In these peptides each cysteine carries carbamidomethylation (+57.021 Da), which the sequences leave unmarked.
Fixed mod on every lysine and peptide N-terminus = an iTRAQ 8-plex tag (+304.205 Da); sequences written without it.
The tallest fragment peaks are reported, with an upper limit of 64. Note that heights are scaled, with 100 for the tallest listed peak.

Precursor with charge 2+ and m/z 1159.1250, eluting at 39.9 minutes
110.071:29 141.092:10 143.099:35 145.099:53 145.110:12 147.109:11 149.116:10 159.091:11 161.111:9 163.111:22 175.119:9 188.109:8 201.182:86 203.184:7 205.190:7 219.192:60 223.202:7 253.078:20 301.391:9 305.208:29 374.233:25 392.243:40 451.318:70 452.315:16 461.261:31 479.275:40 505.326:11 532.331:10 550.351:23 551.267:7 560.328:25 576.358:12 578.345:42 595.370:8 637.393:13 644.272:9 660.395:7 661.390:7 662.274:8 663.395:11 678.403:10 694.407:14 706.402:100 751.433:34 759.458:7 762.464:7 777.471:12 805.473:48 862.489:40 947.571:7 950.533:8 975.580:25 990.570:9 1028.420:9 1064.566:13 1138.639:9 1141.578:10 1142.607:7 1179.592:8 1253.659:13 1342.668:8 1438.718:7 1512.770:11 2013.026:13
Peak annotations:
- immonium W, 159.091
- b1, 392.243
- y1, 451.318
- b2-H2O, 461.261
- b2, 479.275
- a3, 550.351
- b3-H2O, 560.328
- b3, 578.345
- y2, 637.393
- a4, 678.403
- y3, 694.407
- b4, 706.402
- y4, 751.433
- a5, 777.471
- b5, 805.473
- b6, 862.489
- y6, 950.533
- b7, 975.580
- y7, 1064.566
- b8, 1138.639
- y8, 1179.592
- b9, 1253.659
- y9, 1342.668
- y10-NH3, 1438.718
- y11, 1512.770
Top hit: SSVQVGLYDNAQGGWK
How sure: firm
Close rivals: none close
Modified residues: only the fixed ones
Formula: C89[13C]14H161N27[15N]2O31
Calculated monoisotopic mass: 2316.2324 Da
Mass error: +1.3 ppm
Explained intensity: 51%
Bond coverage: 14 of 15
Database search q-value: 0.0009

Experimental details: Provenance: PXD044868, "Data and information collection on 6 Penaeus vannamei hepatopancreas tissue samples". Taxon: Penaeus vannamei. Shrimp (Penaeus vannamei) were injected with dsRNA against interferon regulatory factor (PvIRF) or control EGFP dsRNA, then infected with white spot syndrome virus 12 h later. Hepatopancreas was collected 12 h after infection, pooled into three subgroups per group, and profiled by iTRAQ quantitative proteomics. Sample conditions: material: hepatopancreas; treatment: white spot syndrome virus infection; time: 12 h post infection. Digestion was done with trypsin. Note that the instrument was Q Exactive HF.